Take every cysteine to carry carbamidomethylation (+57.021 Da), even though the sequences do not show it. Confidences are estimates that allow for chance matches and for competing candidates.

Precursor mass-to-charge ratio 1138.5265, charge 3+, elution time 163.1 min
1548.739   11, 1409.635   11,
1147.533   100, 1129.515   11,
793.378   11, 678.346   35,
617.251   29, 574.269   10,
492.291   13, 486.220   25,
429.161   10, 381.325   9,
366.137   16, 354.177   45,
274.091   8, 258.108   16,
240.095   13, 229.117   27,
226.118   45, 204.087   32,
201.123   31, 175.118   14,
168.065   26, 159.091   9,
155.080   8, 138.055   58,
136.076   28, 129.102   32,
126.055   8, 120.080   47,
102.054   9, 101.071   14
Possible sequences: {"DIEQMPQQPTYVQALFDFDPQEDGELGFR": "probable"}
Mods: none; Molecular formula: C152H221N37O51S; Mass error: +0.6 ppm; Explained intensity: 70%; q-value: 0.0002; From protein: Growth factor receptor-bound protein 2 (Grb2, Q60631); Protein positions: 150-178; Species: Mus musculus; Measured neutral mass: 3412.558 Da
Assignments: 175.118: y(1) +R; 492.291: y(4) +LGF; 678.346: y(6) +GE; 793.378: y(7) +D; 1147.533: y(10) +PQE; 574.269: y(10)^2; 1409.635: y(12) +FD; 229.117: b(2) +DI; 486.220: b(4) +EQ; 617.251: b(5) +M; 1129.515: y(10)-18; 201.123: a(2); 226.118: internal PQ; 240.095: internal EQ-18; 258.108: internal EQ; 354.177: internal PQQ; 101.071: imm Q; 102.054: imm E; 120.080: imm F; 136.076: imm Y

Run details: organism=Mus musculus. Recorded for this sample: strain: RAW264.7; material: small extracellular vesicles from maturing osteoclasts; treatment: RANKL 100 ng/mL and M-CSF 10 ng/mL; medium: alpha-MEM with 10% FBS; extract: 100,000 g pellet, tryptic digest. Proteins were proteolysed with trypsin. The instrument was Q Exactive.